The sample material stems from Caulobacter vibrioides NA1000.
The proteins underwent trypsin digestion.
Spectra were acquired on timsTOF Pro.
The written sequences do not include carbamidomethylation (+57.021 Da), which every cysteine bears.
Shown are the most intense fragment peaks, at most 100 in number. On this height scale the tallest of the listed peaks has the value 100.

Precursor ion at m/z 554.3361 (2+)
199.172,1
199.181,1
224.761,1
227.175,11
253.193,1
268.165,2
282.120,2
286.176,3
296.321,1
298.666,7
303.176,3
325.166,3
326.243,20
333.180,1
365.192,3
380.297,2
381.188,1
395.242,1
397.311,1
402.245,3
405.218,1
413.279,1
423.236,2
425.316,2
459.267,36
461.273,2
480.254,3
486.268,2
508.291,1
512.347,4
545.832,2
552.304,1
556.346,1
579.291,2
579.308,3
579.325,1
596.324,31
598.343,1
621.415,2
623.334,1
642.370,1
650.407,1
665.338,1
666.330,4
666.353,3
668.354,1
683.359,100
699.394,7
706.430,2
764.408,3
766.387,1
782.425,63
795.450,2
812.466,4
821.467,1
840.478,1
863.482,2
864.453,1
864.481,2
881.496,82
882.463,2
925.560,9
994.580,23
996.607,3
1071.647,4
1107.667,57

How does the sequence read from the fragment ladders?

The 2+ precursor ion, m/z 554.3361, has neutral mass 1106.658 Da.

Start at 19.018 (water plus a proton) and follow the y series from the C-terminus:
y 303.176: +284.158 = a gap that fits Q + R (order open)
y 402.245: +99.069 = V
y 459.267: +57.022 = G
y 596.324: +137.057 = H
y 683.359: +87.035 = S
y 782.425: +99.066 = V
y 881.496: +99.071 = V
y 994.580: +113.084 = L/I
End of the y ladder to MH+: 113.08 = L/I

b ladder, starting at 1.007 for a proton, read from the N-terminus:
b2 227.175: +226.168 = possibly L/I + L/I
b3 326.243: +99.068 = V
b4 425.316: +99.073 = V
b5 512.347: +87.031 = S
b7 706.430: +194.083 = a gap that fits G + H (order open)

Partial sequence: LLVVSHGV<284.158>. Mass does not tell L from I, so L stands for either.

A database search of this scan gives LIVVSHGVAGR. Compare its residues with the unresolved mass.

Gap 284.158 -> AGR (284.160)
Total: 1106.656 Da calculated, 1106.658 Da from the precursor.

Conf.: 0.99
Assigned peaks: a2 at 199.181, b2 at 227.175, internal VVS-H2O at 268.165, internal SHG at 282.120, internal VVS at 286.176, y6^2 at 298.666, y3 at 303.176, b3 at 326.243, y7-H2O^2 at 333.180, internal HGVA at 365.192, internal VSHG at 381.188, y4 at 402.245, internal VVSH at 423.236, b4 at 425.316, y5 at 459.267, b5 at 512.347, y6 at 596.324, y7-NH3 at 666.330, y7 at 683.359, b7 at 706.430, y8-H2O at 764.408, y8 at 782.425, y9-H2O at 863.482, y9 at 881.496, y10 at 994.580, precursor at 1107.667